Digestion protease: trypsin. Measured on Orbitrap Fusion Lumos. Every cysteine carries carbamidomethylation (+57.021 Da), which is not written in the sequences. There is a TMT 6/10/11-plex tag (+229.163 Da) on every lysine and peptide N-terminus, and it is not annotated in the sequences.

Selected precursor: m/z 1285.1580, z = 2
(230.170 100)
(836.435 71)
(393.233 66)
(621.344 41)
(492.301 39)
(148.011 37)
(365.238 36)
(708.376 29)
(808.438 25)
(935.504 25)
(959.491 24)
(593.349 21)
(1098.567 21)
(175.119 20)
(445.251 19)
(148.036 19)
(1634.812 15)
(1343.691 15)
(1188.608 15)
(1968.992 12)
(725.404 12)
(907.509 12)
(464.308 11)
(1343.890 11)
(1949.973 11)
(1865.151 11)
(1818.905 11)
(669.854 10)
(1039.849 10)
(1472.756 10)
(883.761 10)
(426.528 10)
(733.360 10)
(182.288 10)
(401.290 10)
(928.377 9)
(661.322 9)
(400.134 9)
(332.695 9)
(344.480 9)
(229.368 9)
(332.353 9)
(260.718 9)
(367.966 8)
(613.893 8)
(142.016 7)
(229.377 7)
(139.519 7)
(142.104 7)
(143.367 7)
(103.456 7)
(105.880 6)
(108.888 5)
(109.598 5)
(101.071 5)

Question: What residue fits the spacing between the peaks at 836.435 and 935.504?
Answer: The gap amounts to 99.069; the matching residue is valine (V) at residue mass 99.068.

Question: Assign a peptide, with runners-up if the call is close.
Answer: YVESQVYQGVVENLASEQAAR
Estimated probability: 0.99

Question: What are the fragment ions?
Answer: 175.119: y1 | 445.251: y4 | 661.322: y6 | 959.491: y9 | 1343.691: y13 | 1634.812: y15 | 393.233: b1 | 492.301: b2 | 621.344: b3 | 708.376: b4 | 836.435: b5 | 935.504: b6 | 1098.567: b7 | 365.238: a1 | 464.308: a2 | 593.349: a3 | 808.438: a5 | 907.509: a6 | 101.071: imm(Q) | 230.170: whole tag

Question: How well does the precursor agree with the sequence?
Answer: The theoretical m/z is 1285.1584, which gives an error of -0.3 ppm.

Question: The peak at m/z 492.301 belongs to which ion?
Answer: What appears at m/z 492.301 is b2, namely the first 2 residues (YV), charge 1+.

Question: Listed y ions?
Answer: y1, y4, y6, y9, y13 and y15.

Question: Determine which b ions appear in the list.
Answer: b1, b2, b3, b4, b5, b6 and b7.